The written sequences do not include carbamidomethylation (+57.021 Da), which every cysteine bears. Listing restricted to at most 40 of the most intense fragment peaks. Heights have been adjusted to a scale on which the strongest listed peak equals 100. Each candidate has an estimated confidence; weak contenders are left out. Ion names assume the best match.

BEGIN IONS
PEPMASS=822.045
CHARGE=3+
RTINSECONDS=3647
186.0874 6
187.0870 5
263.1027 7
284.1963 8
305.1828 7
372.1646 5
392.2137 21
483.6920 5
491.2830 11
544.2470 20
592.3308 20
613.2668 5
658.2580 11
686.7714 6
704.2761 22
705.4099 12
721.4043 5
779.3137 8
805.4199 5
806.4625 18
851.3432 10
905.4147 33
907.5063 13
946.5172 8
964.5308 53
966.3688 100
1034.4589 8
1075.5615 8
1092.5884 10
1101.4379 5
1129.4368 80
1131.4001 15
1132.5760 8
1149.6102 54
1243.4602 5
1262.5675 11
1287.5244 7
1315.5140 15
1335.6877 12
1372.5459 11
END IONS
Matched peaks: no assignments
Call: no peptide assigned
Measured neutral mass: 2463.113 Da

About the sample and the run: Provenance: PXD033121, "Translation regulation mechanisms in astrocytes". The sample comes from Mus musculus. The proteins underwent trypsin digestion. MS2 spectra: HCD, acquired on Q Exactive HF.